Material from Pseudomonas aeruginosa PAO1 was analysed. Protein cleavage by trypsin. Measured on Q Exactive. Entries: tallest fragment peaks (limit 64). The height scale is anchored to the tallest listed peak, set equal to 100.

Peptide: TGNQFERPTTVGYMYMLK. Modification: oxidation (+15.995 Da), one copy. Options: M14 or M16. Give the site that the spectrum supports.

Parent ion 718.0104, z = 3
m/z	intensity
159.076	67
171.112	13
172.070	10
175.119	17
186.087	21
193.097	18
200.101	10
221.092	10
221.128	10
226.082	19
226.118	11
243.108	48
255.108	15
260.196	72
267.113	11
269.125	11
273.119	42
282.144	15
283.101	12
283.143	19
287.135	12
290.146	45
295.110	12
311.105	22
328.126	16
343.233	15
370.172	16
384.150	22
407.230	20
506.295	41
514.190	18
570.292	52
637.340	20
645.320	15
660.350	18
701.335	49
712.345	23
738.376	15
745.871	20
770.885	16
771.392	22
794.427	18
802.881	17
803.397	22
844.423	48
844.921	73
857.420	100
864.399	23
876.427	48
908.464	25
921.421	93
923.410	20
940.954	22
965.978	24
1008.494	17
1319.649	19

Ion(s) y3 at 407.230 and y4 at 570.292: match for M16, no match for M14. The site of modification is M16; the peptide is TGNQFERPTTVGYMYM(ox)LK.

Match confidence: confident
Ions assigned: 260.196 -> y2 +LK, 407.230 -> y3 +M(ox), 570.292 -> y4 +Y, 701.335 -> y5 +M, 864.399 -> y6 +Y, 921.421 -> y7 +G, 1319.649 -> y11, 738.376 -> y12^2 +R, 876.427 -> y14^2 +FE, 159.076 -> b2 +TG, 273.119 -> b3 +N, 343.233 -> y3-CH4SO, 506.295 -> y4-CH4SO, 637.340 -> y5-CH4SO, 857.420 -> y7-CH4SO, 844.423 -> y14-CH4SO^2, 255.108 -> b3-H2O, 384.150 -> b4-NH3, 844.921 -> y14-CH4SO^2 M+1